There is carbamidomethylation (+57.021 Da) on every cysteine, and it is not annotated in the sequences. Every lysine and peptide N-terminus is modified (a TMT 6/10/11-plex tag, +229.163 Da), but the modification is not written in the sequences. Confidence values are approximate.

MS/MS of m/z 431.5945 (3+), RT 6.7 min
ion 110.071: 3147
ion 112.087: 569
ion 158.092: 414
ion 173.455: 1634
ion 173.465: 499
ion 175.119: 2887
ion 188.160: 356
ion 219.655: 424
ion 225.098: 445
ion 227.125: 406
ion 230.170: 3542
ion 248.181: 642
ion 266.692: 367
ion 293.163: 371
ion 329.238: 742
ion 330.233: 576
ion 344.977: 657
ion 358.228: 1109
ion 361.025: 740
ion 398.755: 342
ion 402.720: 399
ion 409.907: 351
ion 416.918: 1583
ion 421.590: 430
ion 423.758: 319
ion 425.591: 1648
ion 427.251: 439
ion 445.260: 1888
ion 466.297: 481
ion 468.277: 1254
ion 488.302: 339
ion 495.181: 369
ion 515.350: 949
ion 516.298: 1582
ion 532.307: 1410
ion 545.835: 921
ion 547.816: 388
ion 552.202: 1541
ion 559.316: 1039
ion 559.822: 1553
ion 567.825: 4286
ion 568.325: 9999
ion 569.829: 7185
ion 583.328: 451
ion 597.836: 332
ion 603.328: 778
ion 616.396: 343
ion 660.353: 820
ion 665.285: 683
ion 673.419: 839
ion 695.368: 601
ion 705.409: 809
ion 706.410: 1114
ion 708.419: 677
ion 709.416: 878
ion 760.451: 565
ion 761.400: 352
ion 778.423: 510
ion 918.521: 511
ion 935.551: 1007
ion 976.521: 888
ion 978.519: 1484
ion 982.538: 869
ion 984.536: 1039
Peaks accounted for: 175.12 is y1; 266.69 is y2 2+; 935.55 is y7; 468.28 is y7 2+; 358.23 is b1; 445.26 is b2; 516.30 is b3; 603.33 is b4; 660.35 is b5; 761.40 is b6; 158.09 is y1-NH3; 515.35 is y2-NH3; 616.40 is y3-NH3; 673.42 is y4-NH3; 760.45 is y5-NH3; 918.52 is y7-NH3; 427.25 is b2-H2O; 330.23 is a1; 488.30 is a3; 425.59 is precursor-H2O 3+; 112.09 is R-NH3 immonium; 230.17 is whole tag
Best match: QSASGTKR - almost certain
Modified residues: only the fixed ones | Chemical formula: C48[13C]8H99N15[15N]2O17 | Precursor error: +0.2 ppm | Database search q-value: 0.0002 | Stretches of unproven order: none

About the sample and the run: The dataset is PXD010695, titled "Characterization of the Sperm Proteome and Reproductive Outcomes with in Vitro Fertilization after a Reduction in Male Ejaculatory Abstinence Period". Source organism: Homo sapiens. The sample: material: sperm from semen; clinical group: normal. The proteins underwent trypsin digestion. Setup: Orbitrap Fusion, HCD.